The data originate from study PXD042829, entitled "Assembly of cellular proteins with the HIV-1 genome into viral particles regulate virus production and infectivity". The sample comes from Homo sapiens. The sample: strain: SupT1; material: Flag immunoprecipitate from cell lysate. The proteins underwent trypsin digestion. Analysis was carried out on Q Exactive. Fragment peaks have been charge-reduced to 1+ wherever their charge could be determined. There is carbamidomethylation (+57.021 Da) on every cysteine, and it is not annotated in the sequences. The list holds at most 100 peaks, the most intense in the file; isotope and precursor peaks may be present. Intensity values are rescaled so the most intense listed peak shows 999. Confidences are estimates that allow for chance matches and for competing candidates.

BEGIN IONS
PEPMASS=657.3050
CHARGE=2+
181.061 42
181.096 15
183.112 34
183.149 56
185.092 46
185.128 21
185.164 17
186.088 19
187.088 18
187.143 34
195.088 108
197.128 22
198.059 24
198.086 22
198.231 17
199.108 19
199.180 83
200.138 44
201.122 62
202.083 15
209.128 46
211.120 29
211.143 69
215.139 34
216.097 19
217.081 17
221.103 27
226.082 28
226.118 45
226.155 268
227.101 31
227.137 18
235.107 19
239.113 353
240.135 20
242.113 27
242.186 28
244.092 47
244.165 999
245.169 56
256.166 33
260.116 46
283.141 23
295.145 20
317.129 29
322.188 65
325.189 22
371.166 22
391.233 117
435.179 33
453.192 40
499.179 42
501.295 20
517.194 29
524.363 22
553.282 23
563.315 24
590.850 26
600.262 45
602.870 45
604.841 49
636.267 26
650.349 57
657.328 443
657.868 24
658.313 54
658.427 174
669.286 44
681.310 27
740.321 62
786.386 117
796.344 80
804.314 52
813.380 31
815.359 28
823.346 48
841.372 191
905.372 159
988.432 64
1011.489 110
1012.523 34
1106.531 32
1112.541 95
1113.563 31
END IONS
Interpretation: HTMM(+15.99)FSATFPK
ID confidence: moderate
Close rivals: HTM(+15.99)MFSATFPK - very low
Too few site-determining ions to place the modification firmly.
Measured neutral mass: 1312.595 Da
Annotation (top candidate): 244.17 = y2+ | 391.23 = y3+ | 563.32 = y5+ | 650.35 = y6+ | 239.11 = b2+ | 517.19 = b4+ | 226.16 = y2-H2O+ | 227.14 = y2-NH3+ | 1011.49 = y9-CH4SO+ | 1112.54 = y10-CH4SO+ | 221.10 = b2-H2O+ | 453.19 = b4-CH4SO+ | 499.18 = b4-H2O+ | 600.26 = b5-CH4SO+ | 804.31 = b7-H2O+ | 211.12 = a2+ | 245.17 = y2+ iso1